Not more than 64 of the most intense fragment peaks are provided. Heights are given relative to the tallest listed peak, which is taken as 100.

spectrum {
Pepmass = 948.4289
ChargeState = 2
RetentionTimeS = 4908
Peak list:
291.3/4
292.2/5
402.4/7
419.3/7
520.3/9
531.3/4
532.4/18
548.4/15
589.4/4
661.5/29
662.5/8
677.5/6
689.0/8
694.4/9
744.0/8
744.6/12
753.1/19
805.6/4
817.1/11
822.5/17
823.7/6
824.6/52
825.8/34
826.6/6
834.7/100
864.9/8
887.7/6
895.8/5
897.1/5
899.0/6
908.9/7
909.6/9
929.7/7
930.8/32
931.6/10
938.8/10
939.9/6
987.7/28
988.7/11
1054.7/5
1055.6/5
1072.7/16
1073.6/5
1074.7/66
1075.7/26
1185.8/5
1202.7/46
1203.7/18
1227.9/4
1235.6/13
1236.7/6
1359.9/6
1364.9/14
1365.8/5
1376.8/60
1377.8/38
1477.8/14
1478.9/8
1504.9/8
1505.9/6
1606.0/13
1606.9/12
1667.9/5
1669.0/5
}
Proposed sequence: VEYQC[Propionamide]QSYYELQGSK (90%)
Chemical formula: C83H122N20O29S | Calculated mass: 1894.8407 Da | Explained intensity: 83% | Backbone bonds with an ion: 12 of 14 | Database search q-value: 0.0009 | Protein: Complement factor H-related protein 4 (CFHR4, Q92496) | Residues: 236-250 | Observed mass: 1894.843 Da | Order not shown by the fragments: G13-K15
Peak annotations: 291.3 [y3] | 402.4 [y4-NH3] | 419.3 [y4] | 520.3 [b4] | 532.4 [y5] | 661.5 [y6] | 662.5 [y6 iso1] | 677.5 [b5-NH3] | 689.0 [y11++] | 694.4 [b5] | 744.0 [y12-H2O++] | 753.1 [y12++] | 805.6 [b6-NH3] | 822.5 [b6] | 823.7 [b6 iso1] | 824.6 [y7] | 825.8 [y7 iso1] | 834.7 [y13++] | 899.0 [y14++] | 909.6 [b7] | 987.7 [y8] | 988.7 [y8 iso1] | 1054.7 [b8-H2O] | 1055.6 [b8-NH3] | 1072.7 [b8] | 1073.6 [b8 iso1] | 1074.7 [y9] | 1075.7 [y9 iso1] | 1185.8 [y10-NH3] | 1202.7 [y10] | 1203.7 [y10 iso1] | 1235.6 [b9] | 1236.7 [b9 iso1] | 1359.9 [y11-NH3] | 1364.9 [b10] | 1365.8 [b10 iso1] | 1376.8 [y11] | 1377.8 [y11 iso1] | 1477.8 [b11] | 1478.9 [b11 iso1] | 1504.9 [y12] | 1505.9 [y12 iso1] | 1606.0 [b12] | 1606.9 [b12 iso1] | 1667.9 [y13] | 1669.0 [y13 iso1]

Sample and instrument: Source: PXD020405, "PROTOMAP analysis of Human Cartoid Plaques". Sample: Homo sapiens. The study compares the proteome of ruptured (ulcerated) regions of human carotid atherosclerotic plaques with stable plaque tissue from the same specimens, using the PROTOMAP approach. Proteins were proteolysed with trypsin. Fragmentation: CID. Fragment m/z values are accurate only to about 0.5.